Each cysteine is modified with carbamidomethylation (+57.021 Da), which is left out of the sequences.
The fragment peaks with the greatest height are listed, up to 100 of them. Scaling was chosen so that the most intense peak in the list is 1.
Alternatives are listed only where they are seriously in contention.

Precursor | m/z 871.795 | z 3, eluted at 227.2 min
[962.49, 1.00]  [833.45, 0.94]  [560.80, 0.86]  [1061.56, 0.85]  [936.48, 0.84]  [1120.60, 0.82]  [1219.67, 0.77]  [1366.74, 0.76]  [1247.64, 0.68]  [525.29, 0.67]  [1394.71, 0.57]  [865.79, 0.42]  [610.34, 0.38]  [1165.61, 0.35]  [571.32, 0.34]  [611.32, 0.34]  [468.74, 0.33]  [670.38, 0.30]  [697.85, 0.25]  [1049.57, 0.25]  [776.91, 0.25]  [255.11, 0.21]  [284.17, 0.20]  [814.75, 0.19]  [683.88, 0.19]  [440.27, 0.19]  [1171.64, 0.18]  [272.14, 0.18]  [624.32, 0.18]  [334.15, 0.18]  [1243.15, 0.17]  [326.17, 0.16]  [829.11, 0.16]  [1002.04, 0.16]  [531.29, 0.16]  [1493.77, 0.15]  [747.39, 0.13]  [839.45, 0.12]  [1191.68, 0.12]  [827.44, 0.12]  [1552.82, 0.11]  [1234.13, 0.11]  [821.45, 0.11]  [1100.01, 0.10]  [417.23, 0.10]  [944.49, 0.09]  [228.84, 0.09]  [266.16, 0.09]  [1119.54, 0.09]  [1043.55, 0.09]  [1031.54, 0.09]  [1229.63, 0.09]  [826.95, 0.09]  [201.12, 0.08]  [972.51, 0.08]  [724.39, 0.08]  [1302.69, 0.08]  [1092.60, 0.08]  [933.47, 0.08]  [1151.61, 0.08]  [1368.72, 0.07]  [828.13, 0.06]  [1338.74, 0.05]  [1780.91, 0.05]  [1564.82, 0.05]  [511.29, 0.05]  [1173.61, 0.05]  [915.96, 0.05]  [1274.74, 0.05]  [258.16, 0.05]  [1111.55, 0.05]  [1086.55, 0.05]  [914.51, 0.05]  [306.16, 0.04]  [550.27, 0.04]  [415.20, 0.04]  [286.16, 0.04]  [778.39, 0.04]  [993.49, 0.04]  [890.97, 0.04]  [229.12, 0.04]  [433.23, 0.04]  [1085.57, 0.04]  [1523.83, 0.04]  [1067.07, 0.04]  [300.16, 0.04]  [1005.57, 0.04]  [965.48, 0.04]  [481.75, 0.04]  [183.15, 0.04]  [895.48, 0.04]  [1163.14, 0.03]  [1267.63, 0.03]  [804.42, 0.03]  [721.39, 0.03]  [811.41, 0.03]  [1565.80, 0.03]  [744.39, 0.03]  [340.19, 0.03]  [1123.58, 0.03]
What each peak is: int(LD-CO) at 201.12, int(LD) at 229.12, b2-NH3 at 255.11, int(WV-CO) at 258.16, y2-H2O at 266.16, b2 at 272.14, y2 at 284.17, int(WV) at 286.16, int(DLA) at 300.16, b5 2+ at 306.16, int(PLD) at 326.17, int(FW) at 334.15, int(PIE) at 340.19, int(WVE) at 415.20, y6 2+ at 417.23, int(VFW) at 433.23, y3 at 440.27, b8 2+ at 468.74, y7 2+ at 481.75, b9 2+ at 525.29, y8 2+ at 531.29, b10 2+ at 560.80, y4 at 571.32, b11 2+ at 610.34, b5 at 611.32, y9 2+ at 624.32, y5 at 670.38, b12 2+ at 683.88, y10 2+ at 697.85, y11 2+ at 747.39, b13 2+ at 776.91, b7-NH3 at 804.42, b7 at 821.45, y6 at 833.45, y13 2+ at 839.45, precursor-H2O 3+ at 865.79, b15 2+ at 890.97, b8 at 936.48, y7-H2O at 944.49, y7 at 962.49, b16 2+ at 972.51, y16 2+ at 1002.04, y8-H2O at 1043.55, b9 at 1049.57, y8 at 1061.56, b10 at 1120.60, b19 2+ at 1165.61, y19 2+ at 1171.64, a11 at 1191.68, b11 at 1219.67, y9-H2O at 1229.63, b20 2+ at 1234.13, y9 at 1247.64, a12 at 1338.74, b12 at 1366.74, y10 at 1394.71, y11 at 1493.77, b13 at 1552.82, y12 at 1564.82, b15 at 1780.91
Best match: DRPIEPLDLAVFWVEYVMRHK, 0.99
PTMs: none | Formula: C122H185N31O31S | Calculated mass: 2612.3573 Da | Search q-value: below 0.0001 | Residues whose order the peaks leave open: D1-R2, P3-E5, P6-L7

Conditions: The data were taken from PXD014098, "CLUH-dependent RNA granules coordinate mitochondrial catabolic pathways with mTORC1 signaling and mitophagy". Organism of origin: Mus musculus. Experimental condition: material: primary hepatocytes; genotype: liver-specific Cluh knockout. Enzymatic digestion was performed using trypsin. MS2 spectra: HCD, acquired on Q Exactive.